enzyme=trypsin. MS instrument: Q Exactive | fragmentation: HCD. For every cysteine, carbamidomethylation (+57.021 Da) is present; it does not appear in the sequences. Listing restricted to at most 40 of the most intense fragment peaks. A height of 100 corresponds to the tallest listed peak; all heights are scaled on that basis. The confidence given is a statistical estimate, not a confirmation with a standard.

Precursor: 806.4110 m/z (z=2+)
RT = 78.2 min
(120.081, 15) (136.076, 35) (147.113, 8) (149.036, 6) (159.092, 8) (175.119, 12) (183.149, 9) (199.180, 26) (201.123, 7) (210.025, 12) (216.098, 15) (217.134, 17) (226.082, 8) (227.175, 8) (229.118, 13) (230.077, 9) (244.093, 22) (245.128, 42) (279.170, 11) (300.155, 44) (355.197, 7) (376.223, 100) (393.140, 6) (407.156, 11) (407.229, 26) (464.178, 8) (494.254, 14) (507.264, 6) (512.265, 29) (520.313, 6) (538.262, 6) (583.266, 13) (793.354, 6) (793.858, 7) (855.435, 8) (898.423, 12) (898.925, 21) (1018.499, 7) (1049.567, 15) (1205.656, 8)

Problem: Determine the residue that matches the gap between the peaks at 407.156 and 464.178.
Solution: Here the gap is 57.022, a match for glycine (G) with its residue mass of 57.021.

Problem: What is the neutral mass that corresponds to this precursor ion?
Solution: 1610.807 Da = 2 × (m/z − 1.00728).

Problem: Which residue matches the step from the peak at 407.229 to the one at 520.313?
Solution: The interval measures 113.084 and matches leucine or isoleucine (L/I), residue mass 113.084.

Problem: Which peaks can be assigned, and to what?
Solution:
imm Y: 136.076
y(1): 147.113
imm W: 159.092
a(2): 216.098
b(2)-H2O: 226.082
b(2): 244.093
b(3): 407.156
y(3): 407.229
b(4): 464.178
y(4): 520.313
y(8): 1049.567
y(10): 1205.656

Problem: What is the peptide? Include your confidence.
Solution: NEYGVWELTLPYK
Posterior probability: 0.99
Could also be: n/a

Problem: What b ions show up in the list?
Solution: b2, b3 and b4.

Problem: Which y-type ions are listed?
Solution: y1, y3, y4, y8 and y10.